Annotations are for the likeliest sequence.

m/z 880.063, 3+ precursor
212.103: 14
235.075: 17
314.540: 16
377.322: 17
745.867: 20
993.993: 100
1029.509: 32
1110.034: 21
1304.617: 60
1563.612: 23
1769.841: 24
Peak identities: 1029.509 is y10; 1304.617 is y13; 745.867 is y15^2; 993.993 is y20^2; 235.075 is b2; 212.103 is internal-PN
Best match: M(+15.99)SGEC(+57.02)APNVSVSVSTSH(+57.02)TTISGGGSR (30%)
Observed mass: 2637.167 Da

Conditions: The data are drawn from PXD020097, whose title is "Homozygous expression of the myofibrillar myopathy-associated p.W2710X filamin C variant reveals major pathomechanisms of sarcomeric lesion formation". The sample comes from Mus musculus. Recorded for this sample: material: soleus muscle fiber sarcoplasm, laser-microdissected; extract: tryptic digest. Digestion of the proteins employed trypsin. MS/MS acquired on Q Exactive.